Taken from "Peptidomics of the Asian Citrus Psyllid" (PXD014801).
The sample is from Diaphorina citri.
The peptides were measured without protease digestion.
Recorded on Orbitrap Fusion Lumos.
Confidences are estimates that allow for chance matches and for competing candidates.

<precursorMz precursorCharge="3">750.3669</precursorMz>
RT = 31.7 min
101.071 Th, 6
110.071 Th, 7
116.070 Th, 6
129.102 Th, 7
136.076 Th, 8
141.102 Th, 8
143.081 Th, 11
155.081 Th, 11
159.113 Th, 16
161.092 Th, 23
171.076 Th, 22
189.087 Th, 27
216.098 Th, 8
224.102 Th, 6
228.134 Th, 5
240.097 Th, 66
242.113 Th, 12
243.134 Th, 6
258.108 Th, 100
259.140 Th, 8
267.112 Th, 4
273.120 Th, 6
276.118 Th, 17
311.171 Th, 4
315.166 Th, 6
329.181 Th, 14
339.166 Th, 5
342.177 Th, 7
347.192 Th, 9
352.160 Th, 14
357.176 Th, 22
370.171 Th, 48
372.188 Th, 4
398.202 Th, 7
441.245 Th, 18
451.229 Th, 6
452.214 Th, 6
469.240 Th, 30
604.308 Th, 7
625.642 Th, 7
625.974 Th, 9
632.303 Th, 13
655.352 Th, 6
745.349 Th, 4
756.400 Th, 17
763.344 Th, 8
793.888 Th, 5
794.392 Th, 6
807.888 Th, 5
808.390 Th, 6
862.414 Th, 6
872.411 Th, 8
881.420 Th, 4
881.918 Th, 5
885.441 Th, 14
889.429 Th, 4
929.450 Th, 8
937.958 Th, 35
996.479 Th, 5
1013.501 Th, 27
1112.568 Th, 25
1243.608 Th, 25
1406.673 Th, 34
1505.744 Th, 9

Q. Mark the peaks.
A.
m/z 398.202: y3 +HEI
m/z 655.352: y5 +RT
m/z 756.400: y6 +T
m/z 885.441: y7 +E
m/z 1013.501: y8 +Q
m/z 1112.568: y9 +V
m/z 1243.608: y10 +M
m/z 1406.673: y11 +Y
m/z 1505.744: y12 +V
m/z 889.429: y15++ +GSQ
m/z 937.958: y16++ +P
m/z 189.087: b2 +TS
m/z 276.118: b3 +S
m/z 243.134: y2-H2O
m/z 996.479: y8-NH3
m/z 808.390: y13-H2O++
m/z 929.450: y16-NH3++
m/z 171.076: b2-H2O
m/z 258.108: b3-H2O
m/z 357.176: b4-H2O
m/z 161.092: a2
m/z 155.081: internal PG
m/z 216.098: internal SQ
m/z 224.102: internal PGS-H2O
m/z 228.134: internal QV
m/z 242.113: internal PGS
m/z 273.120: internal GSQ
m/z 315.166: internal SQV
m/z 370.171: internal PGSQ
m/z 372.188: internal GSQV
m/z 469.240: internal PGSQV
m/z 632.303: internal PGSQVY
m/z 101.071: Imm-Q
m/z 110.071: Imm-H
m/z 136.076: Imm-Y

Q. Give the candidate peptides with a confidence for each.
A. TSSVPGSQVYMVQETRTHEI (prob. 99%)

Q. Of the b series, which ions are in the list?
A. b2 and b3.

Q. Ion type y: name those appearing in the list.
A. y3, y5, y6, y7, y8, y9, y10, y11, y12, y15 and y16.

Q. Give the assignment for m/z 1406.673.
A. m/z 1406.673 is due to y11, that is, the last 11 residues (YMVQETRTHEI), charge 1+.